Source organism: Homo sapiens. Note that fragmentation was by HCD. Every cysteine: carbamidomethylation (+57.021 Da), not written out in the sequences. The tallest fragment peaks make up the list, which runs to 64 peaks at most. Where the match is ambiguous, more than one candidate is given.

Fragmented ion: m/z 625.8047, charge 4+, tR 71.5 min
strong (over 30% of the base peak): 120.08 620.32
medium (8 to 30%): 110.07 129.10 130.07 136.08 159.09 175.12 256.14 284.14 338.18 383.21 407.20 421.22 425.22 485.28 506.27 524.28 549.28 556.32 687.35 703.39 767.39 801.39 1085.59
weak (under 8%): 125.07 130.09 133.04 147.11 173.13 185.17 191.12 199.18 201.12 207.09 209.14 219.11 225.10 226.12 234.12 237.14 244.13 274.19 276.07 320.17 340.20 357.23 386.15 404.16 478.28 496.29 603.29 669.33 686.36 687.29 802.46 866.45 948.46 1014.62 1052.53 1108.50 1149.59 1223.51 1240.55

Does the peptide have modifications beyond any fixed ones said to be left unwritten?
Yes. What should be reported: oxidation on M18.

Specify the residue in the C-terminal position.
Arginine [R].

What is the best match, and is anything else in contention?
SLHSVYNFCDKPWVFAQM[Oxidation]VR
Estimated confidence: very high

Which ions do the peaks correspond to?
ion	m/z
immonium F	120.08
y5	620.32
y6-CH4SO	703.39
y5-CH4SO	556.32
internal PW	284.14
y6	767.39
immonium Y	136.08
y4	549.28
b3	338.18
y4-CH4SO	485.28
b4	425.22
b5-H2O	506.27
immonium H	110.07
y1	175.12
internal PW-CO	256.14
b4-H2O	407.20
b6	687.35
b5	524.28
y9-CH4SO	1085.59
y3	421.22
internal PWV	383.21
immonium W	159.09
b7	801.39
internal FA-CO	191.12
y9	1149.59
y2	274.19
b3-H2O	320.17
immonium C(cam)	133.04
a2	173.13
b8	948.46
internal HS	225.10
internal CD	276.07
b2	201.12
y3-CH4SO	357.23
a5	496.29
b10	1223.51
y7-CH4SO	802.46
y5-NH3	603.29
y7	866.45
internal FA	219.11
internal CDK	404.16
b6-H2O	669.33
internal DK	244.13
y8	1052.53
internal HS-H2O	207.09
b9	1108.50

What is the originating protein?
Synapsin-1 (SYN1, P17600), residues 215 to 234.